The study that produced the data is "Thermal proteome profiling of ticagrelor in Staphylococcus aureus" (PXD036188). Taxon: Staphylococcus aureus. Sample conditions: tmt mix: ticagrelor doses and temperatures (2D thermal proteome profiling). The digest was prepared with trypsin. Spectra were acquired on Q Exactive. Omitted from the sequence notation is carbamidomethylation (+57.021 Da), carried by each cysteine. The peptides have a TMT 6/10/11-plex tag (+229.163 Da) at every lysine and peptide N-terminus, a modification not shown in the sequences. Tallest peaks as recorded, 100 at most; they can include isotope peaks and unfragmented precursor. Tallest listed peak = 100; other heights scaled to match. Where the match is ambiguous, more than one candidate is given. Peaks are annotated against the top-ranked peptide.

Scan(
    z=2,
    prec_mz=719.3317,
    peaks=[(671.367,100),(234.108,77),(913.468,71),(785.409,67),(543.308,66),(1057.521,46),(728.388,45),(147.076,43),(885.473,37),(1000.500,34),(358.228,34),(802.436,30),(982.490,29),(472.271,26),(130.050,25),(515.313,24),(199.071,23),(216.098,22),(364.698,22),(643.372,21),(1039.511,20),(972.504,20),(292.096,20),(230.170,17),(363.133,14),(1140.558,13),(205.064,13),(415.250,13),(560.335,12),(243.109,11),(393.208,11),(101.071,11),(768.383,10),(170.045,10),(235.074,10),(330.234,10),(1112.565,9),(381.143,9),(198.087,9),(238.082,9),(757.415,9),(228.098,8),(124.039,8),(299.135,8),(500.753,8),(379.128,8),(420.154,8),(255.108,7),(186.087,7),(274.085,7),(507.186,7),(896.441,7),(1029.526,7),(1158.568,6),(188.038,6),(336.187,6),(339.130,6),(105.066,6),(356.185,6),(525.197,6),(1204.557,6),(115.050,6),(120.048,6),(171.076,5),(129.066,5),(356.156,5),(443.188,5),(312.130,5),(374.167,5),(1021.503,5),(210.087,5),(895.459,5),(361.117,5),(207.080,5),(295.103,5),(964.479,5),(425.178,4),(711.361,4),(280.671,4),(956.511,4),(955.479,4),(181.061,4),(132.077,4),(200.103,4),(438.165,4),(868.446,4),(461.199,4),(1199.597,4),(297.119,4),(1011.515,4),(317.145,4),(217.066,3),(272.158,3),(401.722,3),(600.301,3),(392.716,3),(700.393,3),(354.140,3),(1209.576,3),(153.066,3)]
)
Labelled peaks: y1 +Q (147.076), y2 +S (234.108), y3 +M[Oxidation] (381.143), y4 +G (438.165), y5 +S (525.197), b1 +Q (358.228), b2 +G (415.250), b3 +G (472.271), b4 +A (543.308), b5 +Q (671.367), b6 +G (728.388), b7 +G (785.409), b8 +Q (913.468), b9 +S (1000.500), b10 +G (1057.521), b11 +M[Oxidation] (1204.557), y1-H2O (129.066), y2-H2O (216.098), y3-CH4SO (317.145), y3-H2O (363.133), y4-CH4SO (374.167), y4-H2O (420.154), y5-CH4SO (461.199), y5-H2O (507.186), b6-NH3 (711.361), b7-NH3 (768.383), b8-H2O (895.459), b8-NH3 (896.441), b9-H2O (982.490), b10-H2O (1039.511), b11-CH4SO (1140.558), a1 (330.234), a4 (515.313), a5 (643.372), a6 (700.393), a7 (757.415), a8 (885.473), a9 (972.504), a10 (1029.526), internal-GG (115.050), internal-QG (186.087), internal-AQ (200.103), internal-GM[Oxidation] (205.064), internal-M[Oxidation]S-CO (207.080), internal-M[Oxidation]S-H2O (217.066), internal-M[Oxidation]S (235.074), internal-QGG (243.109), internal-SGM[Oxidation]-H2O (274.085), internal-SGM[Oxidation] (292.096), internal-SGM[Oxidation]S (379.128), imm(Q) (101.071), cleaved tag (230.170)
Likeliest peptide: QGGAQGGQSGM[Oxidation]SQ
Estimated confidence: confident
Could also be: none
Molecular formula: C52[13C]4H93N18[15N]O23S | Error: -2.0 ppm | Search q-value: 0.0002 | Protein: Foldase protein PrsA (prsA, P60747) | Protein's organism: Staphylococcus aureus | Observed mass: 1436.649 Da | Order not shown by the fragments: none